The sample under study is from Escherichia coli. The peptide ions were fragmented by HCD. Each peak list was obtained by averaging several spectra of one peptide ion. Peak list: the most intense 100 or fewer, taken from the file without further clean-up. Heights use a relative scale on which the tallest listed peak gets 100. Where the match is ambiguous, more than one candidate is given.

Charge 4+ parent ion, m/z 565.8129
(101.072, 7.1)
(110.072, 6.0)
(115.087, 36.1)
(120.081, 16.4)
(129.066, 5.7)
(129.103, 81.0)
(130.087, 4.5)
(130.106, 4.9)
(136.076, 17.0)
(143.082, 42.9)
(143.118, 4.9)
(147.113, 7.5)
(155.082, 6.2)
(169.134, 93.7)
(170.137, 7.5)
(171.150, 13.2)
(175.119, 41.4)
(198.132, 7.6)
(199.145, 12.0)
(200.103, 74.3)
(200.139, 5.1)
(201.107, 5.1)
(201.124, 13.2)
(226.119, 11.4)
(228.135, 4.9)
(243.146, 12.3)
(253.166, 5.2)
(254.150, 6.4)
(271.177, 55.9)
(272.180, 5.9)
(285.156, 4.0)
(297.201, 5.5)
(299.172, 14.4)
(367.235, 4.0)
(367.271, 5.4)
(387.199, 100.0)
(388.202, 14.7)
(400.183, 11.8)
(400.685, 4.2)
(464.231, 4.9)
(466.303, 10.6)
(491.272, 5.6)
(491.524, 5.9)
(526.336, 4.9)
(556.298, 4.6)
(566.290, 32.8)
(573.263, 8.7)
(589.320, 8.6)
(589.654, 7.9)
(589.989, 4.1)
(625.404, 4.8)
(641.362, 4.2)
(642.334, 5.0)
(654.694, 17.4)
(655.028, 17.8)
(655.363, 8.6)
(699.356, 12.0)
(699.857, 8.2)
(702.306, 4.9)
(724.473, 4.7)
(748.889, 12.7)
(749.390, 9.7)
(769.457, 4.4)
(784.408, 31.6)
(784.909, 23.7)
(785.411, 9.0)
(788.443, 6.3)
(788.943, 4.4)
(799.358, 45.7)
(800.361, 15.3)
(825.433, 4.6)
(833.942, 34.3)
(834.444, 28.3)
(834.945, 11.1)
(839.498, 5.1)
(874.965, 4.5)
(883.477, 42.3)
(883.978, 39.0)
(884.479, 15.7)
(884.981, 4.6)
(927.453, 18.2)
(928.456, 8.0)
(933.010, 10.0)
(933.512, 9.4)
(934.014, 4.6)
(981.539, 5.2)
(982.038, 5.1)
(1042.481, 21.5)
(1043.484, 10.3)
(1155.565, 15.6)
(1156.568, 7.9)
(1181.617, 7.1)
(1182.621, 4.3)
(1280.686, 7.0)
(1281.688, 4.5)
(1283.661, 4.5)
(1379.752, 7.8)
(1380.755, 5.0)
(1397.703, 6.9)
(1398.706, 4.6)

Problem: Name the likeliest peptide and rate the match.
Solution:
- AAGVPVVVAVNKIDKPEADPDR: 0.99

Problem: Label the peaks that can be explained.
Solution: 101.072 -> AG-CO internal, 115.087 -> a2, 129.066 -> AG internal, 143.082 -> b2, 171.150 -> VV-CO internal, 175.119 -> y1, 199.145 -> VV internal, 200.103 -> b3, 201.107 -> b3 isotope, 228.135 -> AGV internal, 243.146 -> NK internal, 254.150 -> GVP internal, 271.177 -> a4, 272.180 -> a4 isotope, 285.156 -> AVN internal, 299.172 -> b4, 387.199 -> y3, 388.202 -> y3 isotope, 400.183 -> y7++, 400.685 -> y7++ isotope, 464.231 -> y8++, 466.303 -> PVVVA internal, 556.298 -> y15+++, 573.263 -> y5, 589.320 -> y16+++, 589.654 -> y16+++ isotope, 589.989 -> y16+++ 2nd isotope, 642.334 -> y11++, 654.694 -> y18+++, 655.028 -> y18+++ isotope, 655.363 -> y18+++ 2nd isotope, 699.356 -> y12++, 699.857 -> y12++ isotope, 702.306 -> y6, 748.889 -> y13++, 749.390 -> y13++ isotope, 784.408 -> y14++, 784.909 -> y14++ isotope, 785.411 -> y14++ 2nd isotope, 799.358 -> y7, 800.361 -> y7 isotope, 825.433 -> y15-NH3++, 833.942 -> y15++, 834.444 -> y15++ isotope, 834.945 -> y15++ 2nd isotope, 874.965 -> y16-NH3++, 883.477 -> y16++, 883.978 -> y16++ isotope, 884.479 -> y16++ 2nd isotope, 884.981 -> y16++ 3rd isotope, 927.453 -> y8, 928.456 -> y8 isotope, 933.010 -> y17++, 933.512 -> y17++ isotope, 934.014 -> y17++ 2nd isotope, 981.539 -> y18++, 982.038 -> y18++ isotope, 1042.481 -> y9, 1043.484 -> y9 isotope, 1155.565 -> y10, 1156.568 -> y10 isotope, 1283.661 -> y11, 1397.703 -> y12, 1398.706 -> y12 isotope

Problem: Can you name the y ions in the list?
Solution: y1, y3, y5, y6, y7, y8, y9, y10, y11, y12, y13, y14, y15, y16, y17 and y18.